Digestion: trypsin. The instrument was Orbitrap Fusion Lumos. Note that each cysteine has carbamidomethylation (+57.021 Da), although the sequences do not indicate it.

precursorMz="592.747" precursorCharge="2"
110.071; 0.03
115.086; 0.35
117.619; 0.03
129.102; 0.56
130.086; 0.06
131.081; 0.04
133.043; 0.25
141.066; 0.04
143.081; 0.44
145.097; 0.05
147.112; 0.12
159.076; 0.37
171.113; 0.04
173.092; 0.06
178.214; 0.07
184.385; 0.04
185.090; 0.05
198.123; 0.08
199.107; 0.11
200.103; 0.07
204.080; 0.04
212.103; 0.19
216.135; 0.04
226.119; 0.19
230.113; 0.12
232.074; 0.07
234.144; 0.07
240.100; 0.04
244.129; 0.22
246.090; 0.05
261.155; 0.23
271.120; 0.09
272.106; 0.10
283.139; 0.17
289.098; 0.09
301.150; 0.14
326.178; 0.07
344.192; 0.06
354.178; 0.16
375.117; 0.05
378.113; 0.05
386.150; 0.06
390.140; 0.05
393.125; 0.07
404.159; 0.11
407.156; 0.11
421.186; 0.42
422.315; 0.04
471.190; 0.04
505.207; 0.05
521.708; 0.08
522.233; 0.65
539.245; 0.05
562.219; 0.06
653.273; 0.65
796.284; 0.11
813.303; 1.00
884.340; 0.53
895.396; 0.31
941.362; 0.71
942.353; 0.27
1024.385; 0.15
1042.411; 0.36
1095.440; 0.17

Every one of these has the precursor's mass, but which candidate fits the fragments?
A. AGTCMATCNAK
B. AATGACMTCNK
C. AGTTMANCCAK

AATGACMTCNK, choice B. Matched b and y ions stand at 3 for A, 14 for B and 2 for C.

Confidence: 0.99
Fragment ions: {"115.086": "a2", "129.102": "y1-H2O", "130.086": "y1-NH3", "131.081": "internal-TG-CO", "133.043": "immonium C(cam)", "141.066": "internal-TG-H2O", "143.081": "b2", "145.097": "internal-AT-CO", "147.112": "y1", "159.076": "internal-TG", "173.092": "internal-AT", "204.080": "internal-AC-CO", "212.103": "internal-ATG-H2O", "216.135": "a3", "226.119": "b3-H2O", "230.113": "internal-ATG", "232.074": "internal-AC", "244.129": "b3", "261.155": "y2", "283.139": "b4-H2O", "289.098": "internal-GAC", "301.150": "b4", "354.178": "b5-H2O", "375.117": "internal-CMT-H2O", "393.125": "internal-CMT", "404.159": "y3-NH3", "407.156": "y6++", "421.186": "y3", "505.207": "y4-NH3", "521.708": "y9++", "522.233": "y4", "653.273": "y5", "796.284": "y6-NH3", "813.303": "y6", "884.340": "y7", "941.362": "y8", "1042.411": "y9", "1095.440": "y10-H2O"}